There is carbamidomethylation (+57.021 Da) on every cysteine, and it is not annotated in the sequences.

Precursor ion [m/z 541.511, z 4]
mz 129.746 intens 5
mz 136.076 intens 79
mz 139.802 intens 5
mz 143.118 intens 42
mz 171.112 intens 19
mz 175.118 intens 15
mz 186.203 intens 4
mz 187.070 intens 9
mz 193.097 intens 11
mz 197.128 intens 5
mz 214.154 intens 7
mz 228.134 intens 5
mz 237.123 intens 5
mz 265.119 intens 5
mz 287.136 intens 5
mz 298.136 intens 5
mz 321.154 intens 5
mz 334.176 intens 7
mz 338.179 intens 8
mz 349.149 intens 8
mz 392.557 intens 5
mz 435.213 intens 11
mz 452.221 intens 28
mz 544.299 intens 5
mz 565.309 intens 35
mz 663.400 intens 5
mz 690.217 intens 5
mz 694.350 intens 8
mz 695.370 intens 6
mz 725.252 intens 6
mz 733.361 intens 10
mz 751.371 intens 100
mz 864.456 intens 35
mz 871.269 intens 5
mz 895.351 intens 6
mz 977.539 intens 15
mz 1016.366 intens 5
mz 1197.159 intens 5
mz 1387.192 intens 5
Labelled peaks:
175.118 → y1+ +R
338.179 → y2+ +Y
452.221 → y3+ +N
565.309 → y4+ +I
694.350 → y5+ +E
751.371 → y6+ +G
864.456 → y7+ +L
977.539 → y8+ +L
171.112 → b2+ +AV
334.176 → b3+ +Y
895.351 → b8+
321.154 → y2-NH3+
733.361 → y6-H2O+
544.299 → y9-H2O++
143.118 → a2+
187.070 → internal-EG
228.134 → internal-IN
237.123 → internal-YT-CO
265.119 → internal-YT
349.149 → internal-GYQ
136.076 → Imm-Y
Ranking:
- AVYTCNEGYQLLGEINYR 0.99
Modifications: only the fixed ones
Elemental formula: C95H143N25O31S
Explained intensity: 81%
Backbone bonds with an ion: 11 of 17
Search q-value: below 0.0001
Source protein: Complement factor H (CFH, P08603)
Protein positions: 110-127
Protein's organism: Homo sapiens
Order taken from the database: A1-V2, T4-G8, Y9-Q10

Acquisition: The sample comes from Homo sapiens. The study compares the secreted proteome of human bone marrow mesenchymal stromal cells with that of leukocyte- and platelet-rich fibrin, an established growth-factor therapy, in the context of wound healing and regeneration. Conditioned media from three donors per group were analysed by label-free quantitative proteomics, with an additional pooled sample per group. Sample conditions: material: L-PRF conditioned medium; extract: conditioned medium, 3 kDa ultrafiltration. The proteins had been digested by trypsin. Measured on LTQ Orbitrap Elite (HCD).